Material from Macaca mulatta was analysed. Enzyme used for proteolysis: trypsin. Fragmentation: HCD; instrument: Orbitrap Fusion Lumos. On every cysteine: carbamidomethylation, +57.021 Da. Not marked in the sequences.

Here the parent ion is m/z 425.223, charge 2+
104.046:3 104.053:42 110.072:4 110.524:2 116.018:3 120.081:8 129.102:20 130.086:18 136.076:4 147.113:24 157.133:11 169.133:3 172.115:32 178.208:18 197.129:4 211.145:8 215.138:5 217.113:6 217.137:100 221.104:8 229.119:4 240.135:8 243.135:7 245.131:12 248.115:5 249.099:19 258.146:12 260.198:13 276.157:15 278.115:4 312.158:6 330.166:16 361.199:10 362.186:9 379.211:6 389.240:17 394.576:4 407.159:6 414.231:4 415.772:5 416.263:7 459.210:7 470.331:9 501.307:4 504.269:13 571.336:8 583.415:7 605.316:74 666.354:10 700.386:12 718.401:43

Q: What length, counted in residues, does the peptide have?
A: It contains 7 residues.

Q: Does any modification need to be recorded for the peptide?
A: No, none.

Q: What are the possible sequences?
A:
#1 MLTDLEK (prob. 99%)

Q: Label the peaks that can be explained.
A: y1 at 147.11; y2 at 276.16; y3 at 389.24; y4 at 504.27; y5 at 605.32; y6 at 718.40; b2 at 245.13; y1-H2O at 129.10; y1-NH3 at 130.09; y2-H2O at 258.15; y6-H2O at 700.39; a2 at 217.14; internal-LT-H2O at 197.13; internal-LT at 215.14; internal-DL at 229.12; internal-LE at 243.14; internal-LTD-H2O at 312.16; internal-LTD at 330.17; internal-TDLE at 459.21; immonium M at 104.05